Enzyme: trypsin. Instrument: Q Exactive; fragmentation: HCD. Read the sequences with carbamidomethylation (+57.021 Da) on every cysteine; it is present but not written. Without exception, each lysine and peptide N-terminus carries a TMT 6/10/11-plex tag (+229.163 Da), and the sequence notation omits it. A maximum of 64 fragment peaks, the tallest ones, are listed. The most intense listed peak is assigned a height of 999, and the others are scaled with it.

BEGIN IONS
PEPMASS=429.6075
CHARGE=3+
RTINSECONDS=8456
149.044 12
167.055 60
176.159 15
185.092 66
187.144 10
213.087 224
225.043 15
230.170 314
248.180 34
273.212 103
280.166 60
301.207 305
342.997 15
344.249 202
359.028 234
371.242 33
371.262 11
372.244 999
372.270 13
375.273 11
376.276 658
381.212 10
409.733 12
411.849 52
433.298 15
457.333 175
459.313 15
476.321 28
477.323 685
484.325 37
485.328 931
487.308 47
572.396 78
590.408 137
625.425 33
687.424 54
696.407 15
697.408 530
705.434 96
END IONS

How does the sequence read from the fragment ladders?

Converting the precursor at m/z 429.6075 (3+) to neutral mass gives 1285.801 Da.

y ladder (C-terminus first), start = water + proton (19.018):
y1 376.276: +357.258 = K(+229.16)
y2 477.323: +101.047 = T
y3 590.408: +113.085 = L/I
y4 705.434: +115.026 = D
MH+ - last y ion: 581.37 = a gap (residues unknown)

b ions in order from the N-terminus, measured from a proton (1.007):
b1 301.207: +300.200 = A with the terminal +229.16
b2 372.244: +71.037 = A
b3 485.328: +113.084 = L/I
b5 697.408: +212.080 = a gap that could be D + P
MH+ - H2O - last b ion: 571.39 = a gap (residues unknown)

b 485.328 plus y 705.434 differs from the neutral mass plus two protons by 97.05 = P

AALPDLTK, calculated mass 1285.801 Da, is the peptide that was matched. Caveat: nothing in these steps tells L from I.

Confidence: confident, 99%
Peak labels: PD-CO internal 185.092 | PD internal 213.087 | whole tag 230.170 | a1 273.212 | b1 301.207 | a2 344.249 | b2 372.244 | y1 376.276 | a3 457.333 | y2-H2O 459.313 | y2 477.323 | b3 485.328 | y3-H2O 572.396 | y3 590.408 | y4-H2O 687.424 | b5 697.408 | y4 705.434